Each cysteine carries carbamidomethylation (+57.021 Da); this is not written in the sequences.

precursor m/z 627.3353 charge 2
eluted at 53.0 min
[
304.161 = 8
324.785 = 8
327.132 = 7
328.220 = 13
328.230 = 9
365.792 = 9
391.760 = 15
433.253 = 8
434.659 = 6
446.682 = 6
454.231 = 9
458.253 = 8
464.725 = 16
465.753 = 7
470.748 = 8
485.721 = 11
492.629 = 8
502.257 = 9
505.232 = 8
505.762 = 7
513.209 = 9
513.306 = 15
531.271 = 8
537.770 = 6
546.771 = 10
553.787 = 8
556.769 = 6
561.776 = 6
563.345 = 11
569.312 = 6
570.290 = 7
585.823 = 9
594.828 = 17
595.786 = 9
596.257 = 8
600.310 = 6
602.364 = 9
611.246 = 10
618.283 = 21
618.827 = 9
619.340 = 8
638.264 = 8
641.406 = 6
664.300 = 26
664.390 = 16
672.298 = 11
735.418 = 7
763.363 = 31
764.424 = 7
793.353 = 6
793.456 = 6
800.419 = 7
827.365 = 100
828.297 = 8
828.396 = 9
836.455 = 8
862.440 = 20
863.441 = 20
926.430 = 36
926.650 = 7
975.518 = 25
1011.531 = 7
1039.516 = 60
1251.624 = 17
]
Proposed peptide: TLLVYDM[Oxidation]NLR
Confidence: good, 90%
Modifications: oxidation on M7 | Chemical formula: C55H92N14O17S | Calculated mass: 1252.6486 Da | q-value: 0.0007 | Residues whose order the peaks leave open: T1-L2, D6-R10
Matched peaks:
y5	664.300
y6	827.365
y7	926.430
y8	1039.516
b3	328.220
y6-CH4SO	763.363
y8-CH4SO	975.518

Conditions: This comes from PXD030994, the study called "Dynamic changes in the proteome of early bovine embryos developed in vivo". The material is from Bos taurus. Sample details: strain: Holstein (donor dams); material: pooled embryos; setting: developed in vivo; time: blastocyst. Cleaved with trypsin. Acquisition was done on timsTOF Pro.